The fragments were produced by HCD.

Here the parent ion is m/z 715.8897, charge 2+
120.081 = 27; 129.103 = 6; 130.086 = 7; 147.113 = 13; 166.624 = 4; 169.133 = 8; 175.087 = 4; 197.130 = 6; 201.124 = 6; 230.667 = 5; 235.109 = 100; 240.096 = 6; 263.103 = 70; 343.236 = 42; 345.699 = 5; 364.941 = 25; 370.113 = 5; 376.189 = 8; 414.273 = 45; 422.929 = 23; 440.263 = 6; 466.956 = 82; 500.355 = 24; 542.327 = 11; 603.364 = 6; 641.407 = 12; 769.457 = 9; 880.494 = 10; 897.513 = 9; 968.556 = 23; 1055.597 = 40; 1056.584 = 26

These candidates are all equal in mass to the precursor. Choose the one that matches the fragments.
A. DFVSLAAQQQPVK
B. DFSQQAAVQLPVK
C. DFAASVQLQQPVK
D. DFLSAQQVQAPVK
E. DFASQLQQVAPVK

D fits best. The b and y ions that match come to 3 for A, 3 for B, 3 for C, 11 for D and 6 for E.

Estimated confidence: confident, 99%
Marked peaks: 147.11 -> y1+, 343.24 -> y3+, 414.27 -> y4+, 542.33 -> y5+, 641.41 -> y6+, 769.46 -> y7+, 897.51 -> y8+, 968.56 -> y9+, 1055.60 -> y10+, 263.10 -> b2+, 376.19 -> b3+, 129.10 -> y1-H2O+, 130.09 -> y1-NH3+, 880.49 -> y8-NH3+, 235.11 -> a2+, 169.13 -> internal PV-CO, 197.13 -> internal PV, 201.12 -> internal LS, 120.08 -> F immonium